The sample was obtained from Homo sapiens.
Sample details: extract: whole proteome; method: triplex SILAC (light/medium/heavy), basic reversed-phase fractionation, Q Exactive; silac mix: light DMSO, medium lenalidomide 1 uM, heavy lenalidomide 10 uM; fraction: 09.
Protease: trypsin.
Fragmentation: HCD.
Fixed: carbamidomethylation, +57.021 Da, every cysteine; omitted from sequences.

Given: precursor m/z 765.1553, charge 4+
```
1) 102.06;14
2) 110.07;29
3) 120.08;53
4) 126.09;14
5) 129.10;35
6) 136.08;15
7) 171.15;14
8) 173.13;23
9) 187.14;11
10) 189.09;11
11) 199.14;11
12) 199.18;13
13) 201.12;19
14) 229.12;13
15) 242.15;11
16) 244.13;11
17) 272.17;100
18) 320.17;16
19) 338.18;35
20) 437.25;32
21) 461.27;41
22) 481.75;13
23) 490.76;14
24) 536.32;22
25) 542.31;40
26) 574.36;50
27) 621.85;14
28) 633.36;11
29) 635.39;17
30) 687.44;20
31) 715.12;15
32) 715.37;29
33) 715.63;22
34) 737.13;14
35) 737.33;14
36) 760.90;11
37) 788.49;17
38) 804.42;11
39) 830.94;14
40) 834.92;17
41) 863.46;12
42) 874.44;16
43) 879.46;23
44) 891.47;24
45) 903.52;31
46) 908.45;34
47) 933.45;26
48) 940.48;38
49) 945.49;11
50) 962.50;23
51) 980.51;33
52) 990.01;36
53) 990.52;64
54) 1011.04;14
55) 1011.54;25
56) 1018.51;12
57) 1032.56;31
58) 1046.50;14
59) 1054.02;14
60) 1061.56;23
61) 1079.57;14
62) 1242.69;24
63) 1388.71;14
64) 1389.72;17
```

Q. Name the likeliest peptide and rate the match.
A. ISHVVVEDTVVSDKCFPLEDTLLGKEK (99%)

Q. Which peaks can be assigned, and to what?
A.
| m/z | ion |
|---|---|
| 990.52 | y17²⁺ iso1 |
| 120.08 | imm F |
| 574.36 | y5 |
| 461.27 | y4 |
| 940.48 | y16²⁺ |
| 990.01 | y17²⁺ |
| 129.10 | y1-H2O |
| 338.18 | b3 |
| 908.45 | b16²⁺ |
| 980.51 | b9 |
| 437.25 | b4 |
| 1032.56 | y9 |
| 903.52 | y8 |
| 110.07 | imm H |
| 715.37 | y25⁴⁺ iso1 |
| 1242.69 | y11 |
| 173.13 | a2 |
| 879.46 | b8 |
| 1061.56 | b10-H2O |
| 962.50 | b9-H2O |
| 715.63 | y25⁴⁺ iso2 |
| 536.32 | b5 |
| 687.44 | y6 |
| 201.12 | b2 |
| 788.49 | y7 |
| 635.39 | b6 |
| 834.92 | b15²⁺ |
| 320.17 | b3-H2O |
| 874.44 | y23³⁺ |
| 715.12 | y25⁴⁺ |
| 102.06 | imm E |
| 621.85 | y11²⁺ |
| 490.76 | b9²⁺ |
| 830.94 | y14-NH3²⁺ |
| 1079.57 | b10 |
| 171.15 | int VV-CO |
| 481.75 | b9-H2O²⁺ |
| 229.12 | int VE |
| 199.14 | int VV |
| 244.13 | int DK |